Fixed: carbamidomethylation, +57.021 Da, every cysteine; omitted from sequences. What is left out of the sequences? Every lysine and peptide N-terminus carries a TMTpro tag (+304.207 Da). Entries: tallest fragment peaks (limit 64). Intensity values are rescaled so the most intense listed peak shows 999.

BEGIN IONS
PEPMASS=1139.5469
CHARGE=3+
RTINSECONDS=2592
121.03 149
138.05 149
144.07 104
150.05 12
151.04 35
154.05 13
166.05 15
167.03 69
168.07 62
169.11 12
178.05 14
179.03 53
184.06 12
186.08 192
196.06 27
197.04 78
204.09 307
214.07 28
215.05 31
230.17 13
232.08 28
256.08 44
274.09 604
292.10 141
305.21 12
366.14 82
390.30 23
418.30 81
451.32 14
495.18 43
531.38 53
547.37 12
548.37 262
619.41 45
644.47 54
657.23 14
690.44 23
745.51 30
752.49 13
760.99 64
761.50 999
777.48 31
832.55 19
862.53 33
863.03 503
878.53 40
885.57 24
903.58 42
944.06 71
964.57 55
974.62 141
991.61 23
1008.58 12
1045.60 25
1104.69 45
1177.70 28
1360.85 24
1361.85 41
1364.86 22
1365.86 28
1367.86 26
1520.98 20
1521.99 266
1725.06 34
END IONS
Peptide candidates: {"ILLTSAAPK with O-linked sugar of composition HexNAc2Hex2NeuAc4 (+1894.646 Da) (unlocalised)": "90%"}
Labelled peaks: 451.32 (y1) | 548.37 (y2) | 619.41 (y3) | 690.44 (y4) | 777.48 (y5) | 878.53 (y6) | 991.61 (y7) | 1104.69 (y8) | 418.30 (b1) | 531.38 (b2) | 644.47 (b3) | 745.51 (b4) | 832.55 (b5) | 903.58 (b6) | 974.62 (b7) | 885.57 (b6-H2O) | 390.30 (a1) | 138.05 (oxonium HexNAc fragment) | 144.07 (oxonium HexNAc fragment) | 168.07 (oxonium HexNAc-2H2O) | 186.08 (oxonium HexNAc-H2O) | 204.09 (oxonium HexNAc) | 274.09 (oxonium NeuAc-H2O) | 292.10 (oxonium NeuAc) | 366.14 (oxonium HexHexNAc) | 657.23 (oxonium HexHexNAcNeuAc) | 761.50 (Y0++) | 863.03 (Y1++) | 1521.99 (Y0) | 1725.06 (Y1) | 305.21 (cleaved tag)

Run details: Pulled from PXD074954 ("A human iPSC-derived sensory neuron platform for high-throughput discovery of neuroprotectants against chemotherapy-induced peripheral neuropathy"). organism=Homo sapiens. Recorded for this sample: run type: fraction series; extract: Fe-NTA phosphopeptide enrichment; fraction: 4. Digest: trypsin. Instrument: Orbitrap Ascend (fragmentation by HCD).